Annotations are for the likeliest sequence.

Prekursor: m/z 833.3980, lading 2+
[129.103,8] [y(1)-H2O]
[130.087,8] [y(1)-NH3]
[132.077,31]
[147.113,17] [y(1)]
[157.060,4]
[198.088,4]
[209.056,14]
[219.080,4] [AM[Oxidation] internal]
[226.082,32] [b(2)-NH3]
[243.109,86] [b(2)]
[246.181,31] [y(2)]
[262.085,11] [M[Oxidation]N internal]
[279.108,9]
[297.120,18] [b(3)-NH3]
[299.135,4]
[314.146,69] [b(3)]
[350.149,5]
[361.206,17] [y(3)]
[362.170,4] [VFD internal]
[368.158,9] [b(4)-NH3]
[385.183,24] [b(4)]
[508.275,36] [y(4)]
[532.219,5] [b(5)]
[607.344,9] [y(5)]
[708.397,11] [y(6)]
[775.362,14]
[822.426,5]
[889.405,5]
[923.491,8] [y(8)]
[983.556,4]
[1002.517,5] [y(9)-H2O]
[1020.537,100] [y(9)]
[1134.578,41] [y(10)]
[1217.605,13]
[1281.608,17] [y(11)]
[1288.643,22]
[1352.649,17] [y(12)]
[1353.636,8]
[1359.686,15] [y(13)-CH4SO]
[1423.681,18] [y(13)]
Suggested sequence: NQAAM[Oxidation]NPTNTVFDVK
Reliability: confident
Not ruled out: n/a
Modifications: oxidation on M5
Mass error: -0.8 ppm
Bonds covered: 12 of 14
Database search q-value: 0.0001
Order not fixed by the main ion series: N1-Q2, T8-N9

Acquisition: Sample: Verticillium dahliae JR2. Conditions of this sample: strain: JR2; material: mycelium; medium: potato dextrose medium; time: 72 h growth; extract: GFP-Trap affinity pull-down. Digestion enzyme: trypsin. The mass spectrometer used for acquisition was Q Exactive HF. Charge deconvolution was applied to those fragments whose charge was readable.